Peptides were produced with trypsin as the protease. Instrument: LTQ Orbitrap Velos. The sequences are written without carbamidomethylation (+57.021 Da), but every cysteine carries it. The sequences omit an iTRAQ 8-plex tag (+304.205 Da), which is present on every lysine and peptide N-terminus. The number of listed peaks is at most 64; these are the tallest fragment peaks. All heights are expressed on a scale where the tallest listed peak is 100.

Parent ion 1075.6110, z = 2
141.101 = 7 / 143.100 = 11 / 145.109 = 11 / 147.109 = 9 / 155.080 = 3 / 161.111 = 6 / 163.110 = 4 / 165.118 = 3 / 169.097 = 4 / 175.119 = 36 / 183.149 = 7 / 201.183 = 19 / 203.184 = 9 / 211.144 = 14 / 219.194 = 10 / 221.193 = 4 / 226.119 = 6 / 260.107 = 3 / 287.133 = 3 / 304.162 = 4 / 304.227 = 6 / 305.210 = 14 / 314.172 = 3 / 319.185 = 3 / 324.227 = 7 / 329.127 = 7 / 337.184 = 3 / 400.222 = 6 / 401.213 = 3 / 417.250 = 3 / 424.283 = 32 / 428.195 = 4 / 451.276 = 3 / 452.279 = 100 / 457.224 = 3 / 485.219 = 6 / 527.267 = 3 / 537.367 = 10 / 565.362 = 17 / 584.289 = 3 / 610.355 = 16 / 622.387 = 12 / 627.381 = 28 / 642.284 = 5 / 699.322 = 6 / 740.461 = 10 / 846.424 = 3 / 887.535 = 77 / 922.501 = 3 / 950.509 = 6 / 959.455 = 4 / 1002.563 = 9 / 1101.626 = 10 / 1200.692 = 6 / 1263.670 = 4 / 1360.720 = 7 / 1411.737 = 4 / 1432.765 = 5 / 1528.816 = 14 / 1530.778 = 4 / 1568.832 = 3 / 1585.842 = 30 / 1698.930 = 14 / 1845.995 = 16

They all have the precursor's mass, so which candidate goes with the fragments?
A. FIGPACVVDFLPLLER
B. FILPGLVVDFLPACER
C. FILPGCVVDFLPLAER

Best fit: A
The counts of b and y ions that match are 18 for A, 6 for B and 6 for C.

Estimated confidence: 0.90
Interpreted peaks: {"PA-CO internal": 141.101, "GP internal": 155.080, "PA internal": 169.097, "y1": 175.119, "LP-CO internal": 183.149, "LP internal": 211.144, "GPA internal": 226.119, "CV internal": 260.107, "y2-NH3": 287.133, "y2": 304.162, "cleaved tag": 305.210, "VVD internal": 314.172, "LPL internal": 324.227, "PAC internal": 329.127, "y3-NH3": 400.222, "y3": 417.250, "a1": 424.283, "PACV internal": 428.195, "b1": 452.279, "PACVV internal": 527.267, "a2": 537.367, "b2": 565.362, "y5-NH3": 610.355, "b3": 622.387, "y5": 627.381, "y6": 740.461, "y7": 887.535, "b6": 950.509, "y8": 1002.563, "y9": 1101.626, "y10": 1200.692, "b9": 1263.670, "y11": 1360.720, "y13": 1528.816, "y14-NH3": 1568.832, "y14": 1585.842, "y15": 1698.930}